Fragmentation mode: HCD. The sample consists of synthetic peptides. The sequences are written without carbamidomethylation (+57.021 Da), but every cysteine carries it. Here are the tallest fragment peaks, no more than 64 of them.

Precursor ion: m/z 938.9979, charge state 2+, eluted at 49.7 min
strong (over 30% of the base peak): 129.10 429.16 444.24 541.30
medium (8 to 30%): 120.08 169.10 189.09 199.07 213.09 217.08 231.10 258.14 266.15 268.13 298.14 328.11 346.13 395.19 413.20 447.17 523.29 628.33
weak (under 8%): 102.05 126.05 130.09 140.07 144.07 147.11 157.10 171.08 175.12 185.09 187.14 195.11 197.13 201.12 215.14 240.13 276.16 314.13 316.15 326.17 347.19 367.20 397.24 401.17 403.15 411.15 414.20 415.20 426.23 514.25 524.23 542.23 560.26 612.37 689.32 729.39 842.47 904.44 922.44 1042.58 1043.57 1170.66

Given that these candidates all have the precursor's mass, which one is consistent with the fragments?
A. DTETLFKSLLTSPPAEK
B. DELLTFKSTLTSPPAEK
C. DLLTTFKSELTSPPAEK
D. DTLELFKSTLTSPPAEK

Result: A, DTETLFKSLLTSPPAEK. Tally of matched b and y ions: 15 for A, 8 for B, 8 for C and 9 for D.

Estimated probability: 0.99
What each peak is: immonium E at 102.05; immonium F at 120.08; y1-H2O at 129.10; y1-NH3 at 130.09; y1 at 147.11; SP-CO internal at 157.10; PA internal at 169.10; SP internal at 185.09; TL-CO internal at 187.14; a2 at 189.09; PP internal at 195.11; TL-H2O internal at 197.13; b2-H2O at 199.07; SL internal at 201.12; TE-H2O internal at 213.09; TL internal at 215.14; b2 at 217.08; TE internal at 231.10; y2-H2O at 258.14; PPA internal at 266.15; y2 at 276.16; PAE internal at 298.14; b3-H2O at 328.11; b3 at 346.13; y3 at 347.19; PPAE internal at 395.19; y4-H2O at 426.23; b4-H2O at 429.16; y4 at 444.24; b4 at 447.17; y5-H2O at 523.29; y5 at 541.30; b5 at 560.26; y6 at 628.33; b6-H2O at 689.32; y7 at 729.39; y8 at 842.47; b8-H2O at 904.44; b8 at 922.44; y10 at 1042.58; y11 at 1170.66